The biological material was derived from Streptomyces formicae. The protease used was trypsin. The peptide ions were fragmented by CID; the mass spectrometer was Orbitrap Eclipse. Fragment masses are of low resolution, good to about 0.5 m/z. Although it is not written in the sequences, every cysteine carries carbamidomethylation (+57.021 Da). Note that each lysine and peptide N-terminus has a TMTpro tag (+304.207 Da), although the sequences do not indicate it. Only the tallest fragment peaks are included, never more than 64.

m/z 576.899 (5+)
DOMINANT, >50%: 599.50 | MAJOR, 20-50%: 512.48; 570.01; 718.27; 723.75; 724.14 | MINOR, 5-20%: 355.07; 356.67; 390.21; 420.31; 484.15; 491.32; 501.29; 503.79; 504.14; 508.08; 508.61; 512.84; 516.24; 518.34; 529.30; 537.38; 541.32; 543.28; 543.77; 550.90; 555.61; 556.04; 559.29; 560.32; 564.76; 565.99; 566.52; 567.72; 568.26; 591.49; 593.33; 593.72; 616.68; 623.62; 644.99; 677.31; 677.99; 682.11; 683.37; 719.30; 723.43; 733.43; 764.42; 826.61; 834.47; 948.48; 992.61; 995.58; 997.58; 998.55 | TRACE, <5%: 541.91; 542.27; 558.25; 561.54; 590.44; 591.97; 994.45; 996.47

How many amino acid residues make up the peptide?
Residues: 24.

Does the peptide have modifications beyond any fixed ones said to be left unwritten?
No, nothing to report.

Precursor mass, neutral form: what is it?
It is 2879.459 Da, since (m/z − 1.00728) × 5 gives that value.

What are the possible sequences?
VSVEDNHPYRPTALVADHGQTGGR [99%]

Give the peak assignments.
390.21,y4
518.34,y5
356.67,y7 2+
997.58,y10
591.49,y12 2+
512.84,y15 3+
599.50,y17 3+
826.61,y23 3+
491.32,b2
590.44,b3
834.47,b5
948.48,b6
543.28,b7 2+
724.14,b17 3+
501.29,y5-NH3

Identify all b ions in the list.
b2, b3, b5, b6, b7 and b17.

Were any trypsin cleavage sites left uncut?
Missed cleavages: none.

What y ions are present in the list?
y4, y5, y7, y10, y12, y15, y17 and y23.

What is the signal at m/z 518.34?
Identity of m/z 518.34: y5 - the last 5 residues (QTGGR), charge 1+.